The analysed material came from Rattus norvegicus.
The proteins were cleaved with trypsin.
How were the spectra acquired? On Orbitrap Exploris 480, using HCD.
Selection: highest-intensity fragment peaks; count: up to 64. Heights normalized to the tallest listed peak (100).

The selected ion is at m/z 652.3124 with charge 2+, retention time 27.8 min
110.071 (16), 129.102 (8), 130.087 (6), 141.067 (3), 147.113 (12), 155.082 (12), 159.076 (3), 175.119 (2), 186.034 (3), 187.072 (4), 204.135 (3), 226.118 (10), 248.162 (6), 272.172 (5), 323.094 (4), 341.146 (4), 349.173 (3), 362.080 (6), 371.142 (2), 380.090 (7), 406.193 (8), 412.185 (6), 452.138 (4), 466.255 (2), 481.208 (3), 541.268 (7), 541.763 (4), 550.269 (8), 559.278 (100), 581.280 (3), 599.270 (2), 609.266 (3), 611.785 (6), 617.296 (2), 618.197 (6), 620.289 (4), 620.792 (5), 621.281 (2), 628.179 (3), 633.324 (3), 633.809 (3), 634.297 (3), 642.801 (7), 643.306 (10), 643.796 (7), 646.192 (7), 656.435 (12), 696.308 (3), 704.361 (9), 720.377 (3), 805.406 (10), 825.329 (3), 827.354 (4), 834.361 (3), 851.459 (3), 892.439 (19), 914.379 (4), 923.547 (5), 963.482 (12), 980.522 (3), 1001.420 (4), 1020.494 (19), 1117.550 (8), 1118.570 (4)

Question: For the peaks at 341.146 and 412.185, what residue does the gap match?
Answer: The peaks are 71.039 apart, matching alanine (A) with residue mass 71.037.

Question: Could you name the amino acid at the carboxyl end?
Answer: Lysine (K)

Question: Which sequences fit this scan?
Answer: ADPGASTANIGSDK
Certainty: very high, 99%
Close rivals: none

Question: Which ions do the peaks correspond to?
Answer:
y1-H2O	129.102
y1-NH3	130.087
y1	147.113
int(PG)	155.082
a2	159.076
b2	187.072
int(PGA)	226.118
b4	341.146
y3	349.173
y4	406.193
b5	412.185
b6-H2O	481.208
y12-H2O(2+)	550.269
y12(2+)	559.278
y6	633.324
p-H2O(2+)	643.306
p-NH3(2+)	643.796
y7	704.361
y8	805.406
y9	892.439
y10	963.482
y11	1020.494
y12	1117.550

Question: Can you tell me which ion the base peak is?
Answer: The annotation at m/z 559.278 is y12(2+), which stands for the last 12 residues (PGASTANIGSDK), charge 2+.

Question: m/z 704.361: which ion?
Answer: The ion y7 gives the peak at m/z 704.361; it corresponds to the last 7 residues (ANIGSDK), charge 1+.